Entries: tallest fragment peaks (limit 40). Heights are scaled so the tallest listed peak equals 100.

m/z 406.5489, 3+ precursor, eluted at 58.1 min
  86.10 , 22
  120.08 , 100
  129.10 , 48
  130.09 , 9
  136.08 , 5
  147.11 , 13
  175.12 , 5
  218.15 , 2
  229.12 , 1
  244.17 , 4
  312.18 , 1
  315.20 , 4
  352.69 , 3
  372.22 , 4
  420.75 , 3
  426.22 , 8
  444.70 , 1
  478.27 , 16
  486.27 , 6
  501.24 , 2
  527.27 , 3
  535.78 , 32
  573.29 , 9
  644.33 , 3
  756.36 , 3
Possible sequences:
#1 FDDRVVNGPAK, 0.99
PTMs: none | Chemical formula: C53H84N16O17 | Calculated monoisotopic mass: 1216.6200 Da | Share of listed intensity explained: 78% | Bond coverage: 8 of 10 | Species: Pseudomonas putida | Residues whose order the peaks leave open: R4-V6
Peak annotations: 147.11 -> y1 | 218.15 -> y2 | 315.20 -> y3 | 372.22 -> y4 | 486.27 -> y5 | 420.75 -> y8^2 | 478.27 -> y9^2 | 535.78 -> y10^2 | 129.10 -> y1-H2O | 130.09 -> y1-NH3 | 527.27 -> y10-NH3^2 | 120.08 -> immonium F

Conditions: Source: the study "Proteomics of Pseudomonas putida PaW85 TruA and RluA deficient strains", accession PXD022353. Organism: Pseudomonas putida KT2440. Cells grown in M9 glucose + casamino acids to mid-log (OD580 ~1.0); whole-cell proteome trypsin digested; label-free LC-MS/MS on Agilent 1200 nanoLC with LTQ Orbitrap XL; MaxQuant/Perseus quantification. The protein sample was treated with trypsin for digestion. The instrument was LTQ Orbitrap XL.